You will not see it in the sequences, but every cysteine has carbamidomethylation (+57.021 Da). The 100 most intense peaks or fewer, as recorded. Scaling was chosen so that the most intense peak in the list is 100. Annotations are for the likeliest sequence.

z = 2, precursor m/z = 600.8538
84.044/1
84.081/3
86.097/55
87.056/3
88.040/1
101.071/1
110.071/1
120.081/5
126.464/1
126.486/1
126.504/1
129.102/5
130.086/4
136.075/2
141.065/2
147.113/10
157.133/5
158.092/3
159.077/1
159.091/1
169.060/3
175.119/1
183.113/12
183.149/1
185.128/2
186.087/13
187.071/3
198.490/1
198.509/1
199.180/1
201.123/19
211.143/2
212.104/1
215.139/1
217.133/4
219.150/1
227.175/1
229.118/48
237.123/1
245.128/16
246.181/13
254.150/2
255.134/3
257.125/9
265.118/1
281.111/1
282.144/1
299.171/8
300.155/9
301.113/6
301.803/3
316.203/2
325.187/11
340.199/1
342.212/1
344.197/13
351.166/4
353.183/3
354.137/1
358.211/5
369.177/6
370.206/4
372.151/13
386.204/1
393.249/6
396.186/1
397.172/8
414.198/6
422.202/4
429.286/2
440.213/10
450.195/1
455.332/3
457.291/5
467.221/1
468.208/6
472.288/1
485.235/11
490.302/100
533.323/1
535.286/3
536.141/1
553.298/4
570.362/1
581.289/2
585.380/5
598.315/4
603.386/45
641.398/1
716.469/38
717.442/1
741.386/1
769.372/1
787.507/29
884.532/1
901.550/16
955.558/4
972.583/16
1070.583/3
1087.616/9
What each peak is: 147.113 y1 +K, 246.181 y2 +V, 393.249 y3 +F, 490.302 y4 +P, 603.386 y5 +L, 716.469 y6 +I, 787.507 y7 +A, 901.550 y8 +N, 972.583 y9 +A, 1087.616 y10 +D, 229.118 b2 +LD, 300.155 b3 +A, 414.198 b4 +N, 485.235 b5 +A, 598.315 b6 +I, 129.102 y1-H2O, 130.086 y1-NH3, 472.288 y4-H2O, 955.558 y9-NH3, 1070.583 y10-NH3, 282.144 b3-H2O, 396.186 b4-H2O, 397.172 b4-NH3, 467.221 b5-H2O, 468.208 b5-NH3, 581.289 b6-NH3, 201.123 a2, 386.204 a4, 157.133 int AI-CO, 158.092 int AN-CO, 159.077 int DA-CO, 183.149 int LP-CO, 185.128 int AI, 186.087 int AN, 187.071 int DA, 199.180 int IL-CO, 211.143 int LP, 217.133 int PF-CO, 227.175 int IL, 245.128 int PF, 257.125 int ANA, 299.171 int NAI, 301.113 int DAN, 344.197 int PFV, 358.211 int LPF, 370.206 int ANAI, 372.151 int DANA, 84.081 immonium K-NH3, 86.097 immonium L/I, 87.056 immonium N, 88.040 immonium D, 120.081 immonium F
First choice: LDANAILPFVK, 99%
Modified residues: none
Chemical formula: C57H93N13O15
Monoisotopic mass: 1199.6914 Da
Explained intensity: 83%

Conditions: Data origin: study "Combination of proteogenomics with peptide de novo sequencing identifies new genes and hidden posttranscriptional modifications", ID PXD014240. Sampled organism(s): Sordaria macrospora. The proteins had been digested by trypsin.